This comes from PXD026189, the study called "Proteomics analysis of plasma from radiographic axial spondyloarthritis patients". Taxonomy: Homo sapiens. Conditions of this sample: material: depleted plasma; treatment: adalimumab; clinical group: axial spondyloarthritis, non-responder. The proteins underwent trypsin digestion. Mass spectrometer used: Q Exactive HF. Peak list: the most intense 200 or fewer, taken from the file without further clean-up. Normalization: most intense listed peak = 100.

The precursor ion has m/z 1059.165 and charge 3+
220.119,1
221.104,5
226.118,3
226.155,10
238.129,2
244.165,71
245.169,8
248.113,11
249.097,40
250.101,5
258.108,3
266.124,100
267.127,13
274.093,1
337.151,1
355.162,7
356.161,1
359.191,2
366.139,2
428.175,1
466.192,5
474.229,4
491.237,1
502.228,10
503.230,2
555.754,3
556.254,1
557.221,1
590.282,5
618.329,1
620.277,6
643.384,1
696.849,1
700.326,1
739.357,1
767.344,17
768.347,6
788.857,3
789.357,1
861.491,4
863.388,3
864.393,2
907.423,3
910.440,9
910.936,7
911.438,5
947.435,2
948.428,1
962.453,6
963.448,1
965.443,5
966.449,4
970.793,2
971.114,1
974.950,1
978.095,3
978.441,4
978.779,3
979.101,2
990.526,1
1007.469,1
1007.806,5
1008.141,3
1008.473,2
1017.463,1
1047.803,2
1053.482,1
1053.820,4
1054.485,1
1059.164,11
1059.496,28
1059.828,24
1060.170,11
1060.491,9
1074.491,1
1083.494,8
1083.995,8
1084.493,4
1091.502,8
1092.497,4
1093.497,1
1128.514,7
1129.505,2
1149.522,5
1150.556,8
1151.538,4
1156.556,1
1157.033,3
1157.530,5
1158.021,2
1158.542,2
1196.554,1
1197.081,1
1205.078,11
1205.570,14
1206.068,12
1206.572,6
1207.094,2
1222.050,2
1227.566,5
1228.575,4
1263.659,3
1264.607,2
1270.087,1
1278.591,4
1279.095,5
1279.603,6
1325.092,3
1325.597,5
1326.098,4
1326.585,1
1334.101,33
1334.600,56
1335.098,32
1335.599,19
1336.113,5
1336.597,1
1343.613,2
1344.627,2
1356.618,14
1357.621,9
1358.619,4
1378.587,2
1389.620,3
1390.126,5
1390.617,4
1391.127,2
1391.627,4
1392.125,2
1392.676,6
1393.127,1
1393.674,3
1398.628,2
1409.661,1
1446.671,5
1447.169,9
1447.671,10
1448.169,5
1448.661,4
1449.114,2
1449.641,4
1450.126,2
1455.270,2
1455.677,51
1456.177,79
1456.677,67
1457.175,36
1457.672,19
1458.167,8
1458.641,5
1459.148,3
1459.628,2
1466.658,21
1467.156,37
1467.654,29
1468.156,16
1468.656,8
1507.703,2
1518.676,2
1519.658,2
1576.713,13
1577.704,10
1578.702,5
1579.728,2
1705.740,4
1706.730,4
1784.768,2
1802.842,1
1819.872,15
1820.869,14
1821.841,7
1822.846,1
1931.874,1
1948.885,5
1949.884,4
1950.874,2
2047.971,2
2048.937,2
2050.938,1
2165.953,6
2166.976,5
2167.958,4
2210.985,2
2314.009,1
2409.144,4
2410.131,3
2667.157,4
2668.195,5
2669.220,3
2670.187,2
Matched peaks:
y2 +PK	244.17
y3 +D	359.19
y5 +RK	643.38
y7 +AF	861.49
y8 +E	990.53
y9 +C[+57.0215]	1150.56
y10 +I	1263.66
y11 +E	1392.68
y11++	696.85
y12 +D	1507.70
y15 +PTN	1819.87
y15++	910.44
y16 +E	1948.89
y16++	974.95
y17 +V	2047.97
y19++ +TY	1156.56
y20 +P	2409.14
y20++	1205.08
y21++ +F	1278.59
y24++ +PQE	1455.68
y24+++	970.79
b2 +HQ	266.12
b4 +PQ	491.24
b5 +E	620.28
b6 +F	767.34
b8 +PT	965.44
b9 +Y	1128.51
b10 +V	1227.57
b11 +E	1356.62
b24++	1466.66
y2-H2O	226.16
y15-NH3	1802.84
y16-NH3	1931.87
y20-NH3++	1196.55
y21-NH3++	1270.09
y22-NH3	2668.20
y22-H2O++	1334.10
y23-NH3++	1398.63
y24-H2O++	1446.67
b2-H2O	248.11
b2-NH3	249.10
b8-H2O	947.44
b8-H2O++	474.23
b9-H2O++	555.75
a2	238.13
precursor-NH3+++	1053.48
precursor+++	1059.16
QP internal	226.12
QE internal	258.11
PQE-H2O internal	337.15
PQE internal	355.16
PTND internal	428.18
PQEF internal	502.23
PTNDE internal	557.22
PTYVE internal	590.28
PQEFPT internal	700.33
y2 iso1	245.17
b2-NH3 iso1	250.10
b2 iso1	267.13
PQEF internal iso1	503.23
b9-H2O++ iso1	556.25
b6 iso1	768.35
y15++ iso1	910.94
y15++ iso2	911.44
b8 iso1	966.45
precursor-NH3+++ iso1	1053.82
precursor+++ iso1	1059.50
precursor+++ iso2	1059.83
precursor+++ iso3	1060.17
y20++ iso1	1205.57
y20++ iso2	1206.07
y20++ iso3	1206.57
b10 iso1	1228.58
y21++ iso1	1279.10
y21++ iso2	1279.60
y22-H2O++ iso1	1334.60
y22-H2O++ iso2	1335.10
y22-H2O++ iso3	1335.60
b11 iso1	1357.62
b11 iso2	1358.62
y11 iso1	1393.67
y24-H2O++ iso1	1447.17
y24-H2O++ iso2	1447.67
y24-H2O++ iso3	1448.17
y24++ iso1	1456.18
y24++ iso2	1456.68
y24++ iso3	1457.18
b24++ iso1	1467.16
b24++ iso2	1467.65
b24++ iso3	1468.16
y15 iso1	1820.87
y16 iso1	1949.88
y16 iso2	1950.87
y20 iso1	2410.13
y22-NH3 iso1	2669.22
Best candidate: HQPQEFPTYVEPTNDEIC[+57.0215]EAFRKDPK
ID confidence: 0.99
Not ruled out: none in contention
Modifications: carbamidomethylation on C18
Calculated mass: 3174.4717 Da
Backbone bonds with an ion: 18 of 25
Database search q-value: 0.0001
Neutral mass: 3174.473 Da